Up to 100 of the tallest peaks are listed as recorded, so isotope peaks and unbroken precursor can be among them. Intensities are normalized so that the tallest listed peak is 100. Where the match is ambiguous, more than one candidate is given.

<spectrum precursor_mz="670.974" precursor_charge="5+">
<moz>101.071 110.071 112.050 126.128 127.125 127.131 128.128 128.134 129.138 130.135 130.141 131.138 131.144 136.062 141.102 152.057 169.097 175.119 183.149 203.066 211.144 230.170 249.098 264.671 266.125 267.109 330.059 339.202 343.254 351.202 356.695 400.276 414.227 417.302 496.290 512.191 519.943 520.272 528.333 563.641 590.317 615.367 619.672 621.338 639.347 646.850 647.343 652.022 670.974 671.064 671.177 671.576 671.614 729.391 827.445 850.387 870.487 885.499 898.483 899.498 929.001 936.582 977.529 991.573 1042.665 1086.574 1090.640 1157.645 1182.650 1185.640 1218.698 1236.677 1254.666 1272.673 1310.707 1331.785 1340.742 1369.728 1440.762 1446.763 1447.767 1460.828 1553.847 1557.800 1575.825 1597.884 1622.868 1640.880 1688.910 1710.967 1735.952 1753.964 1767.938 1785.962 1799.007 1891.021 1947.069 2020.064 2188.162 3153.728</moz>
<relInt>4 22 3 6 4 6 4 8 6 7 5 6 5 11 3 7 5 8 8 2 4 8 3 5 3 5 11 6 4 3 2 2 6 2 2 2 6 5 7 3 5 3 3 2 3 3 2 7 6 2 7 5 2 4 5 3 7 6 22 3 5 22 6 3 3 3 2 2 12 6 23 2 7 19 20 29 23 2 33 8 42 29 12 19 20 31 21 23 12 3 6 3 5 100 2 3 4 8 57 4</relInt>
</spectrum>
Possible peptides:
- (tmt)-SVRPTDSNVSPAISIHEIGAVGATK(tmt)TER, high, 99%
Monoisotopic mass: 3349.8360 Da
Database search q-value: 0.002
Taxon: Homo sapiens
Peak labels:
  175.119 y1
  991.573 y7
  496.290 y7^2
  1090.640 y8
  1218.698 y10
  1331.785 y11
  1460.828 y12
  1597.884 y13
  1710.967 y14
  899.498 y15^2
  885.499 b6
  1086.574 b8
  1185.640 b9
  1272.673 b10
  1369.728 b11
  1440.762 b12
  1553.847 b13
  1640.880 b14
  1753.964 b15
  1891.021 b16
  2020.064 b17
  1254.666 b10-18
  1622.868 b14-18
  1735.952 b15-18
  1157.645 a9
  670.974 precursor^5
  110.071 imm H
  230.170 intact tag
  126.128 tag reporter
  127.125 tag reporter
  127.131 tag reporter
  128.128 tag reporter
  128.134 tag reporter
  129.138 tag reporter
  130.135 tag reporter
  130.141 tag reporter
  131.138 tag reporter
  131.144 tag reporter
  671.177 precursor^5 iso1

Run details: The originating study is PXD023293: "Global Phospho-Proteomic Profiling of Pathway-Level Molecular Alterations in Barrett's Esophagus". The origin of the sample is Homo sapiens. Sample details: material: esophageal biopsy; multiplexed: Barrett's esophagus, paired adjacent normal and non-Barrett's control biopsies. Proteins were digested with trypsin. Spectra from Q Exactive HF-X. Fragment peaks have been charge-reduced to 1+ wherever their charge could be determined.